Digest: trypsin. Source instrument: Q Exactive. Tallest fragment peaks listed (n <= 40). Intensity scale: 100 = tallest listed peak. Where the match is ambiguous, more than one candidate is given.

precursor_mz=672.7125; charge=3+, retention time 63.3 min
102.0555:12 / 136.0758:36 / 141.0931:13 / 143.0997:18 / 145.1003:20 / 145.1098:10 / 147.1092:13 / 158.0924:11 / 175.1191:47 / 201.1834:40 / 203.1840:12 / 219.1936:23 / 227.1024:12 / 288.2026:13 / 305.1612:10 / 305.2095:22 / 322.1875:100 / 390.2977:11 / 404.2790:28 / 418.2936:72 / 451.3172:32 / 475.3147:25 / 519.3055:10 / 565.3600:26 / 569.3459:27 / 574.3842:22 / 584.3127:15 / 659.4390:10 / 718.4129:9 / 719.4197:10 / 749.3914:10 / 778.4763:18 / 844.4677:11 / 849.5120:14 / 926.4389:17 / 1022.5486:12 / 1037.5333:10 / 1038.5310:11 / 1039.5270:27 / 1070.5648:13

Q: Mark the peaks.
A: 175.1191 -> y_1 +R, 288.2026 -> y_2 +L, 569.3459 -> y_5 +PSP, 844.4677 -> y_7 +FQ, 1070.5648 -> y_9 +PE, 584.3127 -> y_10²⁺ +P, 418.2936 -> b_1 +[iTRAQ8plex]-L, 565.3600 -> b_2 +F, 778.4763 -> b_5 +VGG, 849.5120 -> b_6 +A, 158.0924 -> y_1-NH3, 390.2977 -> a_1, 102.0555 -> immonium E

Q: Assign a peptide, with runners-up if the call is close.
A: [iTRAQ8plex]-LFVGGAPPEFQPSPLR
P(correct): 0.99

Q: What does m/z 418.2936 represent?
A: That peak, m/z 418.2936, is b_1: the first residue (L), charge 1+.

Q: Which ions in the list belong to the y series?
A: y1, y2, y5, y7, y9 and y10.

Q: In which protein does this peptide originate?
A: Laminin subunit alpha-2 (LAMA2, P24043), residues 2660 to 2675.